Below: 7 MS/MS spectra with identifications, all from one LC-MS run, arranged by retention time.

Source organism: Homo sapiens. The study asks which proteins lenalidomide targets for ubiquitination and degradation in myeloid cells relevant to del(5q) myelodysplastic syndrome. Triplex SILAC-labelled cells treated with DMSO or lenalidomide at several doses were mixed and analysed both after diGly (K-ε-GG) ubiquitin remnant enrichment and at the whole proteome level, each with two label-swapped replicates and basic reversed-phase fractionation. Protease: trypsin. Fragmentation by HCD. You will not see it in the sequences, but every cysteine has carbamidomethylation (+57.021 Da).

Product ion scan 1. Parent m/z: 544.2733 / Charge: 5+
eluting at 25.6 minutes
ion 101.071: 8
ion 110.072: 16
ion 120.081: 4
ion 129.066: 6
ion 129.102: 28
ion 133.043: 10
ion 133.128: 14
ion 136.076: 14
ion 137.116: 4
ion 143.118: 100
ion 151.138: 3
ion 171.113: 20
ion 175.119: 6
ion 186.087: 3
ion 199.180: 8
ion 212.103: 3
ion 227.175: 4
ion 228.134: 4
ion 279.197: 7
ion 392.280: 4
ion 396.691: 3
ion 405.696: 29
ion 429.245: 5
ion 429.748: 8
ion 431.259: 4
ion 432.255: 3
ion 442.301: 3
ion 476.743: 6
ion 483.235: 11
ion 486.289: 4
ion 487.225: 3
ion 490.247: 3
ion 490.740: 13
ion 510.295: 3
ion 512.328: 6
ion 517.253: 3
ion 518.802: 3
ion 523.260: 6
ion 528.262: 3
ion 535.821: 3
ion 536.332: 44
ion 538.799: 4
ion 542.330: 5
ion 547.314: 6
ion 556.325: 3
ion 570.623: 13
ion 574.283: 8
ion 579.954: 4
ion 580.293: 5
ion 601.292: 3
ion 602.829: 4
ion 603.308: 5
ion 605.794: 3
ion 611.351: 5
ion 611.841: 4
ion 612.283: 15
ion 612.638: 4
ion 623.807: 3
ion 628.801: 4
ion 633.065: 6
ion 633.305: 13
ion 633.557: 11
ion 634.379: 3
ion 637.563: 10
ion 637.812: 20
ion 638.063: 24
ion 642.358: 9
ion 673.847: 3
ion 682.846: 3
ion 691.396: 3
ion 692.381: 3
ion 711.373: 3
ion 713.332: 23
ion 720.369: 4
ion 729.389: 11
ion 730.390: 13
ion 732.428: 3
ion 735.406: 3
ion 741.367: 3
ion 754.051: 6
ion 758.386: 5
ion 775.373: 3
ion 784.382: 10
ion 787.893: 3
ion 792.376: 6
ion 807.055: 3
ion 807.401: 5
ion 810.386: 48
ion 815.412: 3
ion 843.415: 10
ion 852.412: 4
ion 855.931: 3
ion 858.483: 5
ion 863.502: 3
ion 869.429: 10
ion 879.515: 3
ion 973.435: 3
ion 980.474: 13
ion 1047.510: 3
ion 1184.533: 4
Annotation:
- 175.119: y1
- 483.235: y4
- 612.283: y5
- 713.332: y6
- 810.386: y7
- 405.696: y7++
- 973.435: y8
- 487.225: y8++
- 1184.533: y10
- 784.382: y14++
- 523.260: y14+++
- 807.055: y21+++
- 171.113: b2
- 228.134: b3
- 792.376: y7-H2O
- 396.691: y7-H2O++
- 775.373: y14-H2O++
- 758.386: b15-H2O++
- 807.401: b16-NH3++
- 143.118: a2
- 110.072: Imm-H
- 133.043: Imm-C(cam)
- 136.076: Imm-Y
Sequence: GLGACTSRPIHPSKAPNYPTEGNHR
Assignment confidence: 0.90
Modified residues: only the fixed ones | Formula: C115H181N39O36S | Precursor mass error: +1.8 ppm | Intensity explained: 41% | Protein's organism: Homo sapiens | Observed mass: 2716.330 Da

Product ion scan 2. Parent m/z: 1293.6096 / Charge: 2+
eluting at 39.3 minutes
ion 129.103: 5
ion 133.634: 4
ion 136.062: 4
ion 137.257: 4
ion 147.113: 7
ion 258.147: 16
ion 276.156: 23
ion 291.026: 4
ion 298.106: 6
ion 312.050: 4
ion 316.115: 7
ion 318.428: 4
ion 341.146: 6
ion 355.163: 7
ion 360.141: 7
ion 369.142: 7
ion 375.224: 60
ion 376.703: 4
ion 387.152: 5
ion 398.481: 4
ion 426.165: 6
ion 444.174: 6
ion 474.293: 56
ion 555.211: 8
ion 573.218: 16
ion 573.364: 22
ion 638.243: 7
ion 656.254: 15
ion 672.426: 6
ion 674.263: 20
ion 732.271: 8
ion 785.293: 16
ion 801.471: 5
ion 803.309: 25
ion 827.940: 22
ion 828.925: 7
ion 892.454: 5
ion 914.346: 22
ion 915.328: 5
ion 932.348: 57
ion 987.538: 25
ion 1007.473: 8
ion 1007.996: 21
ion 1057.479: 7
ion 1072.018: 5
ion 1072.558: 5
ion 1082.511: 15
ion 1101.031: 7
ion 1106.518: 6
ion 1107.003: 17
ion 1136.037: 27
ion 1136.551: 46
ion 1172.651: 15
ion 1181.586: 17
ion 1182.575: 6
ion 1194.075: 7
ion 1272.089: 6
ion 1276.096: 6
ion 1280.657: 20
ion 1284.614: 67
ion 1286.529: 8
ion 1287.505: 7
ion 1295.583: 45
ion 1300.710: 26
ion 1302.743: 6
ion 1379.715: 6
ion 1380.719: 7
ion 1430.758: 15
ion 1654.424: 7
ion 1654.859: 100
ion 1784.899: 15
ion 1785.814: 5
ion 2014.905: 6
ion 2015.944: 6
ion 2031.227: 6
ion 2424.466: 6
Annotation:
- 147.113: y1
- 276.156: y2
- 375.224: y3
- 474.293: y4
- 573.364: y5
- 672.426: y6
- 801.471: y7
- 987.538: y9
- 1172.651: y11
- 1300.710: y13
- 1654.859: y17
- 827.940: y17++
- 892.454: y18++
- 1072.018: y21++
- 1136.037: y23++
- 316.115: b3
- 387.152: b4
- 444.174: b5
- 573.218: b6
- 674.263: b7
- 803.309: b8
- 932.348: b9
- 1106.518: b23++
- 129.103: y1-H2O
- 258.147: y2-H2O
- 298.106: b3-H2O
- 369.142: b4-H2O
- 426.165: b5-H2O
- 555.211: b6-H2O
- 656.254: b7-H2O
- 785.293: b8-H2O
- 914.346: b9-H2O
- 1284.614: precursor-H2O++
- 355.163: int(EPGA)
- 360.141: int(ETE)
Sequence: EADAGETEEPGAEGAGKGEEVVVVEK
Assignment confidence: 0.99
Modified residues: none | Formula: C107H172N28O46 | Precursor mass error: +2.5 ppm | Intensity explained: 65% | Protein's organism: Homo sapiens | Observed mass: 2585.205 Da

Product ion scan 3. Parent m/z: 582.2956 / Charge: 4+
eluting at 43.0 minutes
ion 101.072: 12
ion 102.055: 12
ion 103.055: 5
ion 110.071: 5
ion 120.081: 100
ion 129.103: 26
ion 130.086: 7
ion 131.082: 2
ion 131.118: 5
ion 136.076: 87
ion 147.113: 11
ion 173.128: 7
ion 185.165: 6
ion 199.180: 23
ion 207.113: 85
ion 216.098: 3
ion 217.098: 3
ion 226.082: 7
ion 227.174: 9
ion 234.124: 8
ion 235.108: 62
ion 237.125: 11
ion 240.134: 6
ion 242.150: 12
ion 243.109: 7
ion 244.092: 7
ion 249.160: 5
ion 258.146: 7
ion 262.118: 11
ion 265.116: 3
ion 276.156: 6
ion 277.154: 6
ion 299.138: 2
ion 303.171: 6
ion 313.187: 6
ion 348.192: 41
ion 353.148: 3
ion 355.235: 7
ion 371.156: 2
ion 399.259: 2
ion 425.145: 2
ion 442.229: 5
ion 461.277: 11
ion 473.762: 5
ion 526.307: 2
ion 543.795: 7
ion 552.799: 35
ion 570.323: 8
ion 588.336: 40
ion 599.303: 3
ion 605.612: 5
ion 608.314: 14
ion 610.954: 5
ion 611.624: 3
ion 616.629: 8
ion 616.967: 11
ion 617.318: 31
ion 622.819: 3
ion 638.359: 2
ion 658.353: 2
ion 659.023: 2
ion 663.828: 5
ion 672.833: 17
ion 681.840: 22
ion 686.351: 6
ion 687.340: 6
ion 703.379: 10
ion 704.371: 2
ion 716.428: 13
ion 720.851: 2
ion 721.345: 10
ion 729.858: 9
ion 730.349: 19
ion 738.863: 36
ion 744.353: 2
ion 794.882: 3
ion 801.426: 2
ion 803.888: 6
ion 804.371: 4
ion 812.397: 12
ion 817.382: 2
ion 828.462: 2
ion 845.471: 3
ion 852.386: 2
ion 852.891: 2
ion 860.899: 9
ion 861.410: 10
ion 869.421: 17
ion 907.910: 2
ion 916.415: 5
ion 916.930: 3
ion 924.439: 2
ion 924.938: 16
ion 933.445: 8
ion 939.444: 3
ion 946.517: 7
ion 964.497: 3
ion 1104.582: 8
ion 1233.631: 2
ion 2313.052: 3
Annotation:
- 147.113: y1
- 276.156: y2
- 588.336: y5
- 716.428: y6
- 845.471: y7
- 946.517: y8
- 473.762: y8++
- 1104.582: y10
- 552.799: y10++
- 1233.631: y11
- 617.318: y11++
- 681.840: y12++
- 738.863: y13++
- 812.397: y14++
- 869.421: y15++
- 933.445: y16++
- 235.108: b2
- 348.192: b3
- 461.277: b4
- 703.379: b6
- 964.497: b8
- 129.103: y1-H2O
- 130.086: y1-NH3
- 258.146: y2-H2O
- 570.323: y5-H2O
- 543.795: y10-H2O++
- 608.314: y11-H2O++
- 672.833: y12-H2O++
- 729.858: y13-H2O++
- 730.349: y13-NH3++
- 803.888: y14-NH3++
- 924.439: y16-H2O++
- 924.938: y16-NH3++
- 217.098: b2-H2O
- 686.351: b6-NH3
- 860.899: b15-H2O++
- 861.410: b15-NH3++
- 207.113: a2
- 199.180: int(LL-CO)
- 216.098: int(NE-CO)
- 226.082: int(NE-H2O)
- 227.174: int(LL)
- 234.124: int(NF-CO)
- 242.150: int(LQ)
- 243.109: int(QN)
- 244.092: int(NE)
- 249.160: int(YL-CO)
- 262.118: int(NF)
- 277.154: int(YL)
- 313.187: int(KPS)
- 355.235: int(LLQ)
- 442.229: int(EKPS)
- 101.072: Imm-Q
- 102.055: Imm-E
- 120.081: Imm-F
- 136.076: Imm-Y
Sequence: AYLLQNFNEEGTTEKPSKEK
Assignment confidence: 0.99
Modified residues: none | Formula: C102H160N26O36 | Precursor mass error: +1.9 ppm | Intensity explained: 85% | Protein's organism: Homo sapiens | Observed mass: 2325.153 Da

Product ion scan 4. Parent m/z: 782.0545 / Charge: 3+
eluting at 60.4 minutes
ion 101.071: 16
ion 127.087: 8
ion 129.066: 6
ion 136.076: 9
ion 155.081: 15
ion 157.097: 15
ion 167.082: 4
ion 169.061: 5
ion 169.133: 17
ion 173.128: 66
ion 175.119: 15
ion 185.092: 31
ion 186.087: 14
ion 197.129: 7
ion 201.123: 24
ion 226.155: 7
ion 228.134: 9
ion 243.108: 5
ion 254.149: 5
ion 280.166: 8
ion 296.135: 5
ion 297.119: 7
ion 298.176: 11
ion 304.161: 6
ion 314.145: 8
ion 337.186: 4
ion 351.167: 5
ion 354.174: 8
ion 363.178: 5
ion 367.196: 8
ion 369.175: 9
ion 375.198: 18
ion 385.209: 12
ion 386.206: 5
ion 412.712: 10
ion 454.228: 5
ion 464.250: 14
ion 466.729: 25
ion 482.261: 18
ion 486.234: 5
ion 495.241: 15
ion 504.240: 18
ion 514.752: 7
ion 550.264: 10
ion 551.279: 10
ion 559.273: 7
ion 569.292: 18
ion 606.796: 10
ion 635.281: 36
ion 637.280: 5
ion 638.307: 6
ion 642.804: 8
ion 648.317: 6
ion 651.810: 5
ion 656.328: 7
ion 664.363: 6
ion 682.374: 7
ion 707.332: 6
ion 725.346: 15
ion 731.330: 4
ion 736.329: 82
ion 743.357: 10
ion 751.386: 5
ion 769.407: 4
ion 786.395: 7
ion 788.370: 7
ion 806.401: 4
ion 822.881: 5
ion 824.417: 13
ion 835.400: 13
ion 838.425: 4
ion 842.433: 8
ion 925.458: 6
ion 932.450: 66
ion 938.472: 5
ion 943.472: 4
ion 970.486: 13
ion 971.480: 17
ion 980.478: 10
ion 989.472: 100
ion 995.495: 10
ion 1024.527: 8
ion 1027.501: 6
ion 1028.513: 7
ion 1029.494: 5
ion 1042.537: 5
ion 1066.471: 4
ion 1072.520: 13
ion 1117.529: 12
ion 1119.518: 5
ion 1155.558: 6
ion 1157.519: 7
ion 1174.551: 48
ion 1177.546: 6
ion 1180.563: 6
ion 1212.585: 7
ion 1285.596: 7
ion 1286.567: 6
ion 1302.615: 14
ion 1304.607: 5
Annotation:
- 175.119: y1
- 304.161: y2
- 375.198: y3
- 504.240: y4
- 635.281: y5
- 736.329: y6
- 835.400: y7
- 932.450: y8
- 466.729: y8++
- 989.472: y9
- 495.241: y9++
- 1117.529: y10
- 559.273: y10++
- 1174.551: y11
- 1302.615: y12
- 651.810: y12++
- 788.370: y15++
- 980.478: y19++
- 1072.520: y21++
- 201.123: b2
- 298.176: b3
- 385.209: b4
- 482.261: b5
- 569.292: b6
- 682.374: b7
- 769.407: b8
- 943.472: b10
- 1042.537: b11
- 486.234: y4-H2O
- 550.264: y10-H2O++
- 1157.519: y11-NH3
- 1285.596: y12-NH3
- 642.804: y12-H2O++
- 822.881: y16-H2O++
- 280.166: b3-H2O
- 367.196: b4-H2O
- 464.250: b5-H2O
- 551.279: b6-H2O
- 664.363: b7-H2O
- 838.425: b9-H2O
- 925.458: b10-H2O
- 1024.527: b11-H2O
- 173.128: a2
- 127.087: int(GP-CO)
- 155.081: int(GP)
- 157.097: int(PS-CO)
- 167.082: int(PS-H2O)
- 169.133: int(PV-CO)
- 185.092: int(PS)
- 186.087: int(QG)
- 197.129: int(PV)
- 228.134: int(VQ)
- 243.108: int(GQG)
- 254.149: int(GPV)
- 314.145: int(QGQ)
- 369.175: int(PSPS)
- 101.071: Imm-Q
Sequence: SLPSPSLSSSVQGQGPVTMEAER
Assignment confidence: 0.99
Modified residues: none | Formula: C97H162N28O37S | Precursor mass error: +1.7 ppm | Intensity explained: 76% | Protein's organism: Homo sapiens | Observed mass: 2343.142 Da

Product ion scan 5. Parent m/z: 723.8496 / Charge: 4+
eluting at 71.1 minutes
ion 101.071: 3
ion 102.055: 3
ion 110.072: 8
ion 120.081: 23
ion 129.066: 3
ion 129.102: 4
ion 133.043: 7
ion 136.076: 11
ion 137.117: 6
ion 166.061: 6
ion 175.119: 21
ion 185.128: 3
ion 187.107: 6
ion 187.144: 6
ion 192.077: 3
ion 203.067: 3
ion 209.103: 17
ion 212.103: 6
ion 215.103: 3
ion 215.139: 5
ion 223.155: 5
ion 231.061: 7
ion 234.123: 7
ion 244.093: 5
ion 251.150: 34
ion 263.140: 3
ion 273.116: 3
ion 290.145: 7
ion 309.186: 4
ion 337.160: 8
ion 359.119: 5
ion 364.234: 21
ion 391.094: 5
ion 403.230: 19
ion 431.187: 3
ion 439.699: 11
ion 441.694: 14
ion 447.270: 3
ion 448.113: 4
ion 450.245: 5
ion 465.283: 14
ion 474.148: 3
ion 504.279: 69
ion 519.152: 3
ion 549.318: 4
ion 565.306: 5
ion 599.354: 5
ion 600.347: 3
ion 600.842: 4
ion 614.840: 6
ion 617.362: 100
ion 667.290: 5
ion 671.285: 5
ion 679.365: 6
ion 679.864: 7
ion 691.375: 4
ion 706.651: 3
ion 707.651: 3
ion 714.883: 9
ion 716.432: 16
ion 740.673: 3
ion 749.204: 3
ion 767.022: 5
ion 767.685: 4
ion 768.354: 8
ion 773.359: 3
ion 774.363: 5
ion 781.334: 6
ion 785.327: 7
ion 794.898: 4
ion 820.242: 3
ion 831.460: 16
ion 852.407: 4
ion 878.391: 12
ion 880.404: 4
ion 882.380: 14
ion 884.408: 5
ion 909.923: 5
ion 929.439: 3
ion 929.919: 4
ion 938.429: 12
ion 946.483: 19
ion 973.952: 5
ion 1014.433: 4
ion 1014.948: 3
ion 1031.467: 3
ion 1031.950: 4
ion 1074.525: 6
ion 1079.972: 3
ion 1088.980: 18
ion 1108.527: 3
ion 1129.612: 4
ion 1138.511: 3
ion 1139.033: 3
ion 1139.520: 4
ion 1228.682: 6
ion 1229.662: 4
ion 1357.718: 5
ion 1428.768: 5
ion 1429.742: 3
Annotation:
- 175.119: y1
- 290.145: y2
- 403.230: y3
- 504.279: y4
- 617.362: y5
- 309.186: y5++
- 716.432: y6
- 831.460: y7
- 946.483: y8
- 882.380: y16++
- 251.150: b2
- 364.234: b3
- 465.283: b4
- 691.375: b6
- 1129.612: b9
- 565.306: b9++
- 1228.682: b10
- 614.840: b10++
- 1357.718: b11
- 679.365: b11++
- 1428.768: b12
- 714.883: b12++
- 794.898: b13++
- 852.407: b14++
- 909.923: b15++
- 938.429: b16++
- 973.952: b17++
- 1031.467: b18++
- 1088.980: b19++
- 1138.511: b20++
- 273.116: y2-NH3
- 599.354: y5-H2O
- 447.270: b4-H2O
- 929.439: b16-H2O++
- 929.919: b16-NH3++
- 1079.972: b19-H2O++
- 223.155: a2
- 101.071: int(GA-CO)
- 129.066: int(GA)
- 187.107: int(DV-CO)
- 187.144: int(IT-CO)
- 203.067: int(DD-CO)
- 215.103: int(DV)
- 215.139: int(IT)
- 231.061: int(DD)
- 244.093: int(DGA)
- 263.140: int(YV)
- 359.119: int(DDGA)
- 391.094: int(CDD)
- 448.113: int(CDDG)
- 102.055: Imm-E
- 110.072: Imm-H
- 120.081: Imm-F
- 133.043: Imm-C(cam)
- 136.076: Imm-Y
- 679.864: b11++ isotope
Sequence: LHITPEKFYVEACDDGADDVLTIDR
Assignment confidence: 0.99
Modified residues: only the fixed ones | Formula: C126H194N32O44S | Precursor mass error: +1.6 ppm | Intensity explained: 72% | Protein's organism: Homo sapiens | Observed mass: 2891.369 Da

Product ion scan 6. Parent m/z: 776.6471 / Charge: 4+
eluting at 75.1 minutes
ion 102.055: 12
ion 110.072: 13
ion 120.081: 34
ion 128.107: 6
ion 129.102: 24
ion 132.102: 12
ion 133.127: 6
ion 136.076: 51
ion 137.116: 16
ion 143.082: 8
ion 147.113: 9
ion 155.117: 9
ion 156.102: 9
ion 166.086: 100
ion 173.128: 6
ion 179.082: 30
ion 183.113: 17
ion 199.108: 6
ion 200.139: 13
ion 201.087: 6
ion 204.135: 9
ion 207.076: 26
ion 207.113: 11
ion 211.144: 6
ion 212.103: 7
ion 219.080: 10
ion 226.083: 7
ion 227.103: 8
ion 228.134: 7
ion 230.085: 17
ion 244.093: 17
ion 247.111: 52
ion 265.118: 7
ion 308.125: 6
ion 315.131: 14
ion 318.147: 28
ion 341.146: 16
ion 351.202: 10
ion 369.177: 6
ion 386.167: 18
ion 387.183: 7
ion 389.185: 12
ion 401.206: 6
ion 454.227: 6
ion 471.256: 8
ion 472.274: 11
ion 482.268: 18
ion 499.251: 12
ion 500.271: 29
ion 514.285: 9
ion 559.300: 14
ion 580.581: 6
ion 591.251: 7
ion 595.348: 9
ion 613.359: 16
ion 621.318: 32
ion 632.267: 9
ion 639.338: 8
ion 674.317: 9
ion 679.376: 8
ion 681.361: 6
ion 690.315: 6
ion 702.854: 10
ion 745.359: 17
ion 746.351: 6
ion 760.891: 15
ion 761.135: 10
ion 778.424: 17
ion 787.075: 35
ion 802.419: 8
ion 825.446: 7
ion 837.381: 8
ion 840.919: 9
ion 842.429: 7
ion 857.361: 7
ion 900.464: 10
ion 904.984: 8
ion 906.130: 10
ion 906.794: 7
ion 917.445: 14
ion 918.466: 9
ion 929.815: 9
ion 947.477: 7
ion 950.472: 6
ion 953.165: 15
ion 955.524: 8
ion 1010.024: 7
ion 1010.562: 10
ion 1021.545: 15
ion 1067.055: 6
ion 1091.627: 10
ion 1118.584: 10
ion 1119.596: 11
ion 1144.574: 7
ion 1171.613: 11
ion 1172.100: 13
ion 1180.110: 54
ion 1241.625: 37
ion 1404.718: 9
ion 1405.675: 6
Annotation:
- 147.113: y1
- 204.135: y2
- 351.202: y3
- 559.300: y5
- 674.317: y6
- 802.419: y7
- 917.445: y8
- 1144.574: y10
- 1241.625: y11
- 621.318: y11++
- 702.854: y12++
- 840.919: y14++
- 904.984: y15++
- 1010.024: y17++
- 1067.055: y18++
- 1180.110: y20++
- 787.075: y20+++
- 953.165: y25+++
- 247.111: b2
- 318.147: b3
- 389.185: b4
- 632.267: b6
- 745.359: b7
- 918.466: b24+++
- 129.102: y1-H2O
- 1171.613: y20-NH3++
- 183.113: b2-CH4SO
- 454.227: b5-CH4SO
- 681.361: b7-CH4SO
- 315.131: int(AEN)
- 341.146: int(PEN)
- 386.167: int(AAEN)
- 471.256: int(NIDK)
- 679.376: int(PENPLK)
- 102.055: Imm-E
- 110.072: Imm-H
- 120.081: Imm-F
- 136.076: Imm-Y
Sequence: VM(ox)AAENIPENPLKYLYPNIDKDHAFGK
Assignment confidence: 0.99
Modified residues: oxidation on M2 | Formula: C141H215N35O42S | Precursor mass error: +3.5 ppm | Intensity explained: 48% | Protein's organism: Homo sapiens | Observed mass: 3102.559 Da

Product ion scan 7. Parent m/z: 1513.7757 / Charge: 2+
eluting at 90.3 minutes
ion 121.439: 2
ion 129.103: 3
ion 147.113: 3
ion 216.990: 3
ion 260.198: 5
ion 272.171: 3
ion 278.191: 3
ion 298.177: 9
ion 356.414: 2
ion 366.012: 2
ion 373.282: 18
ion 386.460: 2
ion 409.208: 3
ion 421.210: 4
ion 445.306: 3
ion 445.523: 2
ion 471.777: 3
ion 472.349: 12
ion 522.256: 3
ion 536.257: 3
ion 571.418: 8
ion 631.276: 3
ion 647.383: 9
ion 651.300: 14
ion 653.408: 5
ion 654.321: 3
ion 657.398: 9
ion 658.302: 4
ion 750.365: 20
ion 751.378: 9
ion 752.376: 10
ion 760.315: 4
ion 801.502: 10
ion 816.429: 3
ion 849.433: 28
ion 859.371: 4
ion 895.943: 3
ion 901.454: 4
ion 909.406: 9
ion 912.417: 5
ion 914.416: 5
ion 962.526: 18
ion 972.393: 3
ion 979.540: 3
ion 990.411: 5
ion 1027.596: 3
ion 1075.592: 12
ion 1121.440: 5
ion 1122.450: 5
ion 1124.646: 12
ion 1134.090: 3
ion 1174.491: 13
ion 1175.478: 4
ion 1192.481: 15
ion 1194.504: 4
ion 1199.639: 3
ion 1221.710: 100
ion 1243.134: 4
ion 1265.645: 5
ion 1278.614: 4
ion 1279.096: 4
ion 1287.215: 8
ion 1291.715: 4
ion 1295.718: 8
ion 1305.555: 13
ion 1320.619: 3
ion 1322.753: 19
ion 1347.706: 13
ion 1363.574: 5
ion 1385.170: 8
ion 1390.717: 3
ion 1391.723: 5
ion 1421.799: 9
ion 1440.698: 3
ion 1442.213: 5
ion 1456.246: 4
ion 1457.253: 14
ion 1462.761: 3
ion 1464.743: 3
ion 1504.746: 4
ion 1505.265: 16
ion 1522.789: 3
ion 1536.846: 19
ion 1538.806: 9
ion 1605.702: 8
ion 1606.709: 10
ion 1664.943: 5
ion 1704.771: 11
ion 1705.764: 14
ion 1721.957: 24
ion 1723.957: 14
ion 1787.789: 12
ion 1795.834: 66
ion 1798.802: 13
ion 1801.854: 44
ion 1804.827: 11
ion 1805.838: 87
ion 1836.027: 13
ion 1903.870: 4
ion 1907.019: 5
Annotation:
- 147.113: y1
- 260.198: y2
- 373.282: y3
- 472.349: y4
- 571.418: y5
- 801.502: y7
- 1027.596: y9
- 1124.646: y10
- 1221.710: y11
- 1322.753: y12
- 1421.799: y13
- 1536.846: y14
- 1664.943: y15
- 1721.957: y16
- 1390.717: y26++
- 1456.246: y27++
- 631.276: b6
- 760.315: b7
- 990.411: b9
- 1121.440: b10
- 1192.481: b11
- 1305.555: b12
- 1605.702: b15
- 1704.771: b16
- 1805.838: b17
- 1440.698: b27++
- 129.103: y1-H2O
- 972.393: b9-H2O
- 1174.491: b11-H2O
- 1787.789: b17-H2O
- 1504.746: precursor-H2O++
- 1505.265: precursor-NH3++
- 298.177: int(SPL)
- 421.210: int(PPPE)
- 522.256: int(PPPET)
- 651.300: int(PPPETE)
- 1122.450: b10 isotope
- 1606.709: b15 isotope
- 1705.764: b16 isotope
Sequence: DMSPLSETEMALGKDVTPPPETEVVLIK
Assignment confidence: 0.99
Modified residues: none | Formula: C132H220N30O46S2 | Precursor mass error: +4.3 ppm | Intensity explained: 52% | Protein's organism: Homo sapiens | Observed mass: 3025.537 Da